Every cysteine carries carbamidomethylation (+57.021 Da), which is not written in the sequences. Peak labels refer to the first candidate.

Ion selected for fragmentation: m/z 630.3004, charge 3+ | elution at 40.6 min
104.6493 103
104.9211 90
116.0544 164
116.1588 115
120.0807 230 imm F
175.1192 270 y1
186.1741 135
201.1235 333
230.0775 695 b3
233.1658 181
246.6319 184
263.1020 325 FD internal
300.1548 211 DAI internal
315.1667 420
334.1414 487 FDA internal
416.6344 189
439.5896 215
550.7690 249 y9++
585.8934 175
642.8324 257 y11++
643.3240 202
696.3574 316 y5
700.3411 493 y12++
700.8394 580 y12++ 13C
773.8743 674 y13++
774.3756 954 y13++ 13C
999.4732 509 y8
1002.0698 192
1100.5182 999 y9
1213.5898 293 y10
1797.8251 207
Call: GGDLFDAITSTN[Deamidated]KYTER (high)
Elemental formula: C81H125N21O31 | Error: -3.0 ppm | Bonds covered: 9 of 16 | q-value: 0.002 | From protein: Serine/threonine-protein kinase DCLK1 (DCLK1, O15075) | Organism: Homo sapiens

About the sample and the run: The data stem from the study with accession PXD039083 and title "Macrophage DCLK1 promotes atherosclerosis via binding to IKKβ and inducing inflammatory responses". Organism: Homo sapiens. Sample conditions: strain: HEK293T; material: cell lysate immunoprecipitate; genotype: Flag-DCLK1 overexpression; extract: co-immunoprecipitation. Proteins were subjected to digestion with trypsin. Setup: Q Exactive Plus, HCD.